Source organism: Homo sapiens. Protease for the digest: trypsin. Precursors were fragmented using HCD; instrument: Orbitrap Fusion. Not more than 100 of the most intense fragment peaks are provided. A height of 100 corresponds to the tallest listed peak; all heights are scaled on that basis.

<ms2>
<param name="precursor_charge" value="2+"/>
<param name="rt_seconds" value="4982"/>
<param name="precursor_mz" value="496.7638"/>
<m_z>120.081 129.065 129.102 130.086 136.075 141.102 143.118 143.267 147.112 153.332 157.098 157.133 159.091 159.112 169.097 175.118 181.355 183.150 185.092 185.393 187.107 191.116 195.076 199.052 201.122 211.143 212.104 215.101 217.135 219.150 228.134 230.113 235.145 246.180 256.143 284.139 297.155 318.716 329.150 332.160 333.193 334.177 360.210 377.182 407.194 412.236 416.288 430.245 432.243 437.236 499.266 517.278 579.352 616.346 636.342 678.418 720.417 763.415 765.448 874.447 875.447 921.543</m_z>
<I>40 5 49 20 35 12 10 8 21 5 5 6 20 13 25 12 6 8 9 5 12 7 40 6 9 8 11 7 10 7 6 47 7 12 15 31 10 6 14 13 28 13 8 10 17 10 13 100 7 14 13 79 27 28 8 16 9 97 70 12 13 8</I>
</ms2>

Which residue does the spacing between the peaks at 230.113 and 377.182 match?
Measured gap 147.069 versus residue mass 147.068: a match to phenylalanine (F).

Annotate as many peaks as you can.
F immonium 120.081, y1-H2O 129.102, y1-NH3 130.086, y1 147.112, internal SP-CO 157.098, W immonium 159.091, internal VS-CO 159.112, internal VS-H2O 169.097, internal SP 185.092, internal VS 187.107, b2-H2O 212.104, b2 230.113, internal PW-CO 256.143, internal PW 284.139, y2 333.193, internal FVS 334.177, b3 377.182, y3-H2O 412.236, y3 430.245, y7-H2O^2+ 437.236, y4-H2O 499.266, y4 517.278, y5 616.346, y6 763.415, y7-NH3 874.447, y7-NH3 13C 875.447

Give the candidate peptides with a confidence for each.
#1 TQFVSPWK [99%]